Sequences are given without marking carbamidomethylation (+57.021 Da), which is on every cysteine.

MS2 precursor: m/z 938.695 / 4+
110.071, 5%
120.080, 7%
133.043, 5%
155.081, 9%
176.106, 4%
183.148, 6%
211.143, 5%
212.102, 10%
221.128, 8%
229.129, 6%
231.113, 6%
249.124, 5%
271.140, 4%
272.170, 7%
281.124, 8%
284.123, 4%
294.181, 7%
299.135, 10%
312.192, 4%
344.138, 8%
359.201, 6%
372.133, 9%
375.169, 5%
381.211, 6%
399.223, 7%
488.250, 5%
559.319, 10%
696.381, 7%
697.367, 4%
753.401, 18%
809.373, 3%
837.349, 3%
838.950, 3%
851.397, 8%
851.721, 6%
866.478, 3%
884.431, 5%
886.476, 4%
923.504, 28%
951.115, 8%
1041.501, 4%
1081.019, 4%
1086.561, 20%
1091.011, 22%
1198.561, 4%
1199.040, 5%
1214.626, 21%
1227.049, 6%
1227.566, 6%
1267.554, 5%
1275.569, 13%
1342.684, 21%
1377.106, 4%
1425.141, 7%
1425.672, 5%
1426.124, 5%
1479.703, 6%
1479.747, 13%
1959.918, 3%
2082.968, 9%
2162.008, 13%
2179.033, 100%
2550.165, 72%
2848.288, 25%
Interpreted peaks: imm. H at 110.071, imm. F at 120.080, imm. C(cam) at 133.043, int PG at 155.081, int PL-CO at 183.148, int PL at 211.143, int PGG at 212.102, a2 at 221.128, b2-H2O at 231.113, b2 at 249.124, y2 at 272.170, int PGE at 284.123, int PLT-H2O at 294.181, int SPGG at 299.135, int PLT at 312.192, y3 at 359.201, int PGGC at 372.133, int SPLT at 399.223, b5-H2O at 488.250, y5 at 559.319, y6 at 696.381, y7 at 753.401, y8 at 866.478, b9-H2O at 886.476, y9 at 923.504, y18²⁺ at 1041.501, y19-H2O²⁺ at 1081.019, y10 at 1086.561, y21²⁺ at 1198.561, y11 at 1214.626, y22²⁺ at 1227.049, y23²⁺ at 1275.569, y12 at 1342.684, y13 at 1479.747, y19-NH3 at 2162.008, y19 at 2179.033, y23 at 2550.165, y27 at 2848.288
Matches: {"FTLGSPLTSPGGSPGGCPGEETWHQQYGLGHSLSPR": 0.99}
Modified residues: only the fixed ones
Share of listed intensity explained: 76%
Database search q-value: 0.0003
Stretches of unproven order: F1-T2, L3-S9, P10-S13, G16-C17, G19-W23, S32-L33, P35-R36

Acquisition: Protein digestion was performed with trypsin. The data come from Orbitrap Fusion Lumos.